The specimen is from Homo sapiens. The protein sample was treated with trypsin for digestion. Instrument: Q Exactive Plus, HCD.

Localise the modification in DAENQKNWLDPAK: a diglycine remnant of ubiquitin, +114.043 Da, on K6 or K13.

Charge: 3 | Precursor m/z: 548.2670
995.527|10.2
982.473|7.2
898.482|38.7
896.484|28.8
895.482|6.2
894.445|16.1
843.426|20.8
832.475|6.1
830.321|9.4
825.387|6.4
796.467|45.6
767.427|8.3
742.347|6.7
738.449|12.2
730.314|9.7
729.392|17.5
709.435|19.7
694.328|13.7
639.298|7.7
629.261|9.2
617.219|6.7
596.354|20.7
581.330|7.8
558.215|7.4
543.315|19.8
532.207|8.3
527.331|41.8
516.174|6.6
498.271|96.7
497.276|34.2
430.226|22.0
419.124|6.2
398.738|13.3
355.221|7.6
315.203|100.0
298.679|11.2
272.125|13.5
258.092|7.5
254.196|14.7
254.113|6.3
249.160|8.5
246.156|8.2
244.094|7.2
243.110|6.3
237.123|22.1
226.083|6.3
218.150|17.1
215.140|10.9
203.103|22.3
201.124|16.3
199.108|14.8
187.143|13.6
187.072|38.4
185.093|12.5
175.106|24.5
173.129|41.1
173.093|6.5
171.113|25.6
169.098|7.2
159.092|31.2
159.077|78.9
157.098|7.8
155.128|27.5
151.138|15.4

On the basis of y3 at 315.203, y4 at 430.226 and y5 at 543.315, the site that fits is K6, not K13. DAENQK[+114.0429]NWLDPAK, with K6 as the site.

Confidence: near certain
Peaks accounted for: 315.20 (y3); 159.08 (a2); 187.07 (b2); 159.09 (imm(W)); 430.23 (y4); 843.43 (y7); 543.32 (y5); 729.39 (y6); 218.15 (y2); 201.12 (y2-NH3); 558.22 (b5)